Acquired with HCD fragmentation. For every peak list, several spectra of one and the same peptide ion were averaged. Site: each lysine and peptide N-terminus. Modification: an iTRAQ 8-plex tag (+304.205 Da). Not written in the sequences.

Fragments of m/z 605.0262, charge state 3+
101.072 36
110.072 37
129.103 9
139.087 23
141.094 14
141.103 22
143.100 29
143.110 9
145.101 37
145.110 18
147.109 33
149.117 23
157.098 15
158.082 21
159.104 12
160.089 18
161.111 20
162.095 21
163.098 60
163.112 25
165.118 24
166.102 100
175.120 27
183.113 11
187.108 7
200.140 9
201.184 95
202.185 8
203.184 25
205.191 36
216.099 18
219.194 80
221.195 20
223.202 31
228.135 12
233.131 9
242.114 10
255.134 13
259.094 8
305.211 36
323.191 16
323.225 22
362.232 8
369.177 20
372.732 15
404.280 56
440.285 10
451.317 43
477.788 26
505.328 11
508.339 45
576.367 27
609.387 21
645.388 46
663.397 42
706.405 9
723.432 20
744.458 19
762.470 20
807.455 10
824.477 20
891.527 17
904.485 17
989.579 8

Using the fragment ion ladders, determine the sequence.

From precursor m/z 605.0262 and charge 3+, the neutral mass comes to 1812.057 Da.

y ions in order from the C-terminus, measured from water plus a proton (19.018):
y1 451.317: +432.299 = K(+304.21)
y2 508.339: +57.022 = G
y3 609.387: +101.048 = T
y4 723.432: +114.045 = N
y5 824.477: +101.045 = T
Step from the final y ion to the whole peptide (MH+): 988.59 = a gap, not read here

With a proton (1.007) as the starting point, the b ladder from the N-terminus reads:
b1 404.280: +403.273 = V with the terminal +304.21
b2 505.328: +101.048 = T
b3 576.367: +71.039 = A
b4 663.397: +87.030 = S
b5 762.470: +99.073 = V

From b 762.470, y 824.477 and the neutral mass: 227.12 = possibly A + R, or L/I + N, or Q + V (order not shown)

Reading, N- to C-terminus: VTASV<227.12>TNTGK (unresolved stretches are given as masses).

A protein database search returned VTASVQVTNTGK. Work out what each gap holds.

227.12 = QV (calculated 227.127)
Its calculated mass is 1812.057 Da, and the precursor gives 1812.057.

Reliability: confident, 99%
Labelled peaks:
Q immonium: 101.072
tag ion: 305.211
b1: 404.280
y1: 451.317
b2: 505.328
y2: 508.339
b3: 576.367
y3: 609.387
b4-H2O: 645.388
b4: 663.397
y4-NH3: 706.405
y4: 723.432
b5-H2O: 744.458
b5: 762.470
y5-NH3: 807.455
y5: 824.477